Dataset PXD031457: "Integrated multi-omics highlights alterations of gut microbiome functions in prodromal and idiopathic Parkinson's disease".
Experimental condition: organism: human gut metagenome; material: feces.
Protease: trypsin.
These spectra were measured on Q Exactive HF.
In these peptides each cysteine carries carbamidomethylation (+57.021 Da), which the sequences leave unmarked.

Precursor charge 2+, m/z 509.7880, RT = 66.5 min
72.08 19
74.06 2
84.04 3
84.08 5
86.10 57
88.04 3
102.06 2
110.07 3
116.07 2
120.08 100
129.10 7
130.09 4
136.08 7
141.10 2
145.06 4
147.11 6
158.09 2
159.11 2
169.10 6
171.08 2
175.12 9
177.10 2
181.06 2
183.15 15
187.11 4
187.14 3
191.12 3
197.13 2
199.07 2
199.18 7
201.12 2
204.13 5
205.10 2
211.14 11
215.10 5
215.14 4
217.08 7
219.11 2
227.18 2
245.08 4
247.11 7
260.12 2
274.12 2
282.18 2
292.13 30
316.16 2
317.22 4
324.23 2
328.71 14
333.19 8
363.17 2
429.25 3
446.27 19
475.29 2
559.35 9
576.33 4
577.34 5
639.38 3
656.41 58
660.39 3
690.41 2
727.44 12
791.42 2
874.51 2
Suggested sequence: SGFAPIIGTR 99%
PTMs: none | Molecular formula: C46H75N13O13 | Theoretical neutral mass: 1017.5607 Da | Cleavages seen: 7 of 9 | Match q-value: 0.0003 | Measured neutral mass: 1017.561 Da | Stretches of unproven order: S1-G2, G8-T9
Explained peaks:
175.12	y(1)
333.19	y(3)
446.27	y(4)
559.35	y(5)
656.41	y(6)
328.71	y(6) 2+
727.44	y(7)
874.51	y(8)
145.06	b(2)
292.13	b(3)
363.17	b(4)
158.09	y(1)-NH3
316.16	y(3)-NH3
429.25	y(4)-NH3
639.38	y(6)-NH3
274.12	b(3)-H2O
141.10	internal AP-CO
169.10	internal AP
177.10	internal GF-CO
183.15	internal PI-CO
191.12	internal FA-CO
199.18	internal II-CO
205.10	internal GF
211.14	internal PI
219.11	internal FA
227.18	internal II
282.18	internal API
324.23	internal PII
74.06	imm(T)
86.10	imm(L/I)
120.08	imm(F)